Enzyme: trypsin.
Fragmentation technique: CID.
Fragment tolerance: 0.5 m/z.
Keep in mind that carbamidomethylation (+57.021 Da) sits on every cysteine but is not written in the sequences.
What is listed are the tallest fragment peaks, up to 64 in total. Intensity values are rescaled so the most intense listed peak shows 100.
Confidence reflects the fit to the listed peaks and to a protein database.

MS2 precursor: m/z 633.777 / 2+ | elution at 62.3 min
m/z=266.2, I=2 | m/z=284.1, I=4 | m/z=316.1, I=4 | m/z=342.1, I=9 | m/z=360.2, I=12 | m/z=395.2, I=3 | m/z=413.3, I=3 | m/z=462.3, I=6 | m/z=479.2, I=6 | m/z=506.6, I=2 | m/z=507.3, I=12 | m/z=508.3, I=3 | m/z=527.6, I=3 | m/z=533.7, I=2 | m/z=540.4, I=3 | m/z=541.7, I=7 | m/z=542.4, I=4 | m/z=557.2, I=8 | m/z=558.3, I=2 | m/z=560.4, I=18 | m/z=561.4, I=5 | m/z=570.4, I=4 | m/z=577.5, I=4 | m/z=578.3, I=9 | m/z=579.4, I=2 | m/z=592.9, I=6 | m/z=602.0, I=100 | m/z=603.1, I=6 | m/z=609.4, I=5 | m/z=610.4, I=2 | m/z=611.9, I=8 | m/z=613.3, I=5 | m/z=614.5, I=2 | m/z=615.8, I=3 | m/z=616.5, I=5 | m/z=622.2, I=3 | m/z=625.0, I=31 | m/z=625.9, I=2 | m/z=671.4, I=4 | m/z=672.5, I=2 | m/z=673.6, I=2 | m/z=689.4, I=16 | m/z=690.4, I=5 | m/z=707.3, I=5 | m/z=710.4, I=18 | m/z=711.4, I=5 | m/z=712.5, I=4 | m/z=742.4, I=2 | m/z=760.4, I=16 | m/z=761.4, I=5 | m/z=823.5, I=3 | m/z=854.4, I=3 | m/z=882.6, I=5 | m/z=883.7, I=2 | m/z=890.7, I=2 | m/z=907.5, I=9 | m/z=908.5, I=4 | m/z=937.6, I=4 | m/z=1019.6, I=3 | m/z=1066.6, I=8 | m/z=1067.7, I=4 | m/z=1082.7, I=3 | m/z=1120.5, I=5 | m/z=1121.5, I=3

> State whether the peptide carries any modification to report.
Yes. Modification list: cyclisation to pyroglutamate on the N-terminus and oxidation on M3.

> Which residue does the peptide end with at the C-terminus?
K, that is, lysine.

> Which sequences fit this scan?
[-17.0265]-QTM[+15.9949]FAEFEHK 99%

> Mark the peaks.
284.1 is y2; 413.3 is y3; 560.4 is y4; 689.4 is y5; 760.4 is y6; 907.5 is y7; 360.2 is b3; 507.3 is b4; 578.3 is b5; 707.3 is b6; 854.4 is b7; 1120.5 is b9; 266.2 is y2-H2O; 395.2 is y3-H2O; 542.4 is y4-H2O; 671.4 is y5-H2O; 742.4 is y6-H2O; 342.1 is b3-H2O; 479.2 is a4; 625.0 is parent-H2O^2; 508.3 is b4+i; 561.4 is y4+i; 579.4 is b5+i; 672.5 is y5-H2O+i; 761.4 is y6+i; 908.5 is y7+i; 1121.5 is b9+i